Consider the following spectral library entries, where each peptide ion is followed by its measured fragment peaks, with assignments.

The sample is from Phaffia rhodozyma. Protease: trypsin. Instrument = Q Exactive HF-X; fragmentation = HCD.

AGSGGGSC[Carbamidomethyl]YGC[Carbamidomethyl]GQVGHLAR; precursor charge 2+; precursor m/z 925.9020
175.119 : 0.363 y1
246.156 : 0.429 y2
312.130 : 0.047 b5-H2O
359.240 : 0.309 y3
369.151 : 0.089 b6-H2O
438.173 : 0.091
456.184 : 0.107 b7-H2O
491.222 : 0.050
496.299 : 0.214 y4
553.321 : 0.808 y5
598.205 : 0.053
616.215 : 0.093 b8-H2O
652.389 : 0.330 y6
689.313 : 0.082 y12^2
732.826 : 0.095 y13^2
761.339 : 0.094 y14^2
779.276 : 0.085 b9-H2O
780.448 : 0.083 y7
789.849 : 0.141 y15^2
818.360 : 0.219 y16^2
837.469 : 0.393 y8
852.870 : 0.069 y17-H2O^2
861.875 : 0.232 y17^2
890.386 : 0.125 y18^2
907.894 : 0.073
916.899 : 0.202 p-H2O^2
997.500 : 0.268 y9
1037.498 : 0.056 y10-NH3
1054.521 : 1.000 y10
1199.426 : 0.056 b13
1217.584 : 0.459 y11
1298.483 : 0.049 b14
1377.615 : 0.271 y12
1464.648 : 0.119 y13
1492.569 : 0.082 b16
1521.668 : 0.081 y14
1578.684 : 0.050 y15
1605.663 : 0.097 b17
1606.644 : 0.051
1676.687 : 0.045 b18
Certainty: 0.99